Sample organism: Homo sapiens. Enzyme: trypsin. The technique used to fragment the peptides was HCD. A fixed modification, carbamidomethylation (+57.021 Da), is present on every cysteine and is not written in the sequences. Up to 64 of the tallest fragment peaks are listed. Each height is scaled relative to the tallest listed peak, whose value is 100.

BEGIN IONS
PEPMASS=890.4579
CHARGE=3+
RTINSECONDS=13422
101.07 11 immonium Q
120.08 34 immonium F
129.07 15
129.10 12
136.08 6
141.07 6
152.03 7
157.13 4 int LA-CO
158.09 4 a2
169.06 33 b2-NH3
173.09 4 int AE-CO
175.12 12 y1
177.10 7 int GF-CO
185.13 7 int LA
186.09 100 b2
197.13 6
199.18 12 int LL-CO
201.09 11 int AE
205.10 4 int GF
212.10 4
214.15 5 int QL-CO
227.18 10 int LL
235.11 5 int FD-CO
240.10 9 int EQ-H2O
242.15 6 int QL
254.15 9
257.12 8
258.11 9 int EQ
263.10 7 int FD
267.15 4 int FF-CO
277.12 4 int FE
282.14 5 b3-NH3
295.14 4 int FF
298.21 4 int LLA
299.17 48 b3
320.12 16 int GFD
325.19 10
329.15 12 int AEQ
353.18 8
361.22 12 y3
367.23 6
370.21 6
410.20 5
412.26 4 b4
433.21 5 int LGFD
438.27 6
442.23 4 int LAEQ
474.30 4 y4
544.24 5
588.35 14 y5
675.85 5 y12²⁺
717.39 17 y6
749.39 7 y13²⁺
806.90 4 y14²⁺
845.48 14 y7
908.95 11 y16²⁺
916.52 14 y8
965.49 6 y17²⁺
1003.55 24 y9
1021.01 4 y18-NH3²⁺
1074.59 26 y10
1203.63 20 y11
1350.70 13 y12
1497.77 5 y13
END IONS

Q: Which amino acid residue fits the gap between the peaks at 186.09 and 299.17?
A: Delta = 113.08; match: leucine or isoleucine (L/I) (residue mass 113.08).

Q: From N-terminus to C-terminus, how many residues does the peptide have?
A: Its length is 24 residues.

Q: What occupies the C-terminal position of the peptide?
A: R, that is, arginine.

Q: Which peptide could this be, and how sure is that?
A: GQLLAEQLGFDFFEASAKENISVR
ID confidence: 99%

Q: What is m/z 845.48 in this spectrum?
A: m/z 845.48: y7, the last 7 residues (KENISVR), charge 1+.

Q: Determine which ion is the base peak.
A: At m/z 186.09 the ion is b2, which denotes the first 2 residues (GQ), charge 1+.

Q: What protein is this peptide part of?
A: Ras-related protein Rab-3B (RAB3B, P20337), residues 150 to 173.